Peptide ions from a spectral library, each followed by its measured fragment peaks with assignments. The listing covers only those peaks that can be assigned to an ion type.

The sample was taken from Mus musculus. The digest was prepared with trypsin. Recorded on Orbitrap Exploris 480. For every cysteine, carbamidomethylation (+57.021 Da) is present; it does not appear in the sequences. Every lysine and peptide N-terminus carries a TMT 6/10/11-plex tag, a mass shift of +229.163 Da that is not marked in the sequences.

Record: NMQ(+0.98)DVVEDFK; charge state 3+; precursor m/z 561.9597
120.081 14 imm F
230.170 14 cleaved tag
245.077 1 internal Q(+0.98)D
262.176 2 y2++
344.212 5 b1
376.276 25 y1
447.258 2 a2
475.253 7 b2
523.344 23 y2
576.299 1 a3
604.295 6 b3
638.371 16 y3
702.294 1 b4-NH3
719.323 100 b4
749.403 4 y4-H2O
767.415 16 y4
790.399 5 a5
818.392 26 b5
866.488 3 y5
917.467 2 b6
Probability: 0.99